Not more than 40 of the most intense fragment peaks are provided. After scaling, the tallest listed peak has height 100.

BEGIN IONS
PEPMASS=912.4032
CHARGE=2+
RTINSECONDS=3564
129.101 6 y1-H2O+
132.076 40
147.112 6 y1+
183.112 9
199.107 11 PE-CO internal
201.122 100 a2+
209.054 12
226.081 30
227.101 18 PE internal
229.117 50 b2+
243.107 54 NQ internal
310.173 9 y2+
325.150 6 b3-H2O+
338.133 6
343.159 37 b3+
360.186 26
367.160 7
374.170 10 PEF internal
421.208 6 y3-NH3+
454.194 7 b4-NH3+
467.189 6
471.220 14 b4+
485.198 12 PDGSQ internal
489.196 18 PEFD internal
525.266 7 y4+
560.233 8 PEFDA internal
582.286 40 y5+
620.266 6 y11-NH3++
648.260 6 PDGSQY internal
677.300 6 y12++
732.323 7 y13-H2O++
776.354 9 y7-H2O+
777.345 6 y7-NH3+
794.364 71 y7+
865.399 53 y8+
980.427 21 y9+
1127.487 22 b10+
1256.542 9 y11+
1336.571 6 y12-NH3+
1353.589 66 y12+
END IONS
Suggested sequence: DLNQPEFDAPDGSQYK
Posterior probability: 0.99
Modifications: none | Precursor error: -5.0 ppm | Share of listed intensity explained: 84% | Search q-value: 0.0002 | Precursor neutral mass: 1822.792 Da | Order taken from the database: D1-L2, E6-F7, S13-Q14

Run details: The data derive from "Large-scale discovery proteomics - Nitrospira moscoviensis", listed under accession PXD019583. This one is from Nitrospira moscoviensis. Sample details: run type: fraction series; strain: M-1; genome: NZ_CP011801.1; material: cells; medium: NOB mineral salts medium with nitrite; setting: membrane bioreactor, steady state; extract: soluble protein fraction, high pH reversed-phase fractionated; fraction: high pH fraction 2. enzyme=trypsin. The mass spectrometer used for acquisition was Q Exactive.